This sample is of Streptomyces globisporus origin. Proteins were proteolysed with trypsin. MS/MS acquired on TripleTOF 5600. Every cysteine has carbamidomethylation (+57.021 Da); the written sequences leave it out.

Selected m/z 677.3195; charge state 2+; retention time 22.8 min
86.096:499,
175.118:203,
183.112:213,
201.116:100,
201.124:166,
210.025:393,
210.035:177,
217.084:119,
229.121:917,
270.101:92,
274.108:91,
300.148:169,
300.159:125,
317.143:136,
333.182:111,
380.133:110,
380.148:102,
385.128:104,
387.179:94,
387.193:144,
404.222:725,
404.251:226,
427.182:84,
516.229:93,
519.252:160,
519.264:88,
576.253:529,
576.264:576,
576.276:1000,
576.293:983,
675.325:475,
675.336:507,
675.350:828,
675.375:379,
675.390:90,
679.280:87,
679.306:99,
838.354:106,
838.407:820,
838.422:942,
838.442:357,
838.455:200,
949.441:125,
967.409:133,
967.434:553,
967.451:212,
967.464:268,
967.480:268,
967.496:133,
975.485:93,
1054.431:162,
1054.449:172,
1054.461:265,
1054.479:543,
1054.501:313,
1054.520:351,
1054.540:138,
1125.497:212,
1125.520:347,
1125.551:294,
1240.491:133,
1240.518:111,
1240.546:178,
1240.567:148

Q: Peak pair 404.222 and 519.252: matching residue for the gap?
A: Gap of 115.030 observed, consistent with residue mass 115.027 for aspartate (D).

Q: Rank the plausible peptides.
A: LDASEYVGDASAR (prob. 99%)

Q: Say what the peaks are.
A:
- immonium L/I, 86.096
- y1, 175.118
- a2, 201.124
- b2, 229.121
- b3, 300.159
- y3, 333.182
- internal SEY, 380.148
- b4, 387.193
- y4, 404.222
- b5, 516.229
- y5, 519.252
- y6, 576.276
- y7, 675.336
- b6, 679.306
- y8, 838.407
- y9-H2O, 949.441
- y9, 967.451
- y10, 1054.479
- y11, 1125.520
- y12, 1240.546

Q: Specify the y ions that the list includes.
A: y1, y3, y4, y5, y6, y7, y8, y9, y10, y11 and y12.

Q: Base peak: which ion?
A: The signal at m/z 576.276 corresponds to y6, namely the last 6 residues (GDASAR), charge 1+.

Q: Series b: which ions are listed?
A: b2, b3, b4, b5 and b6.

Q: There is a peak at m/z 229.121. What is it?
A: Peak at m/z 229.121, assigned b2: the first 2 residues (LD), charge 1+.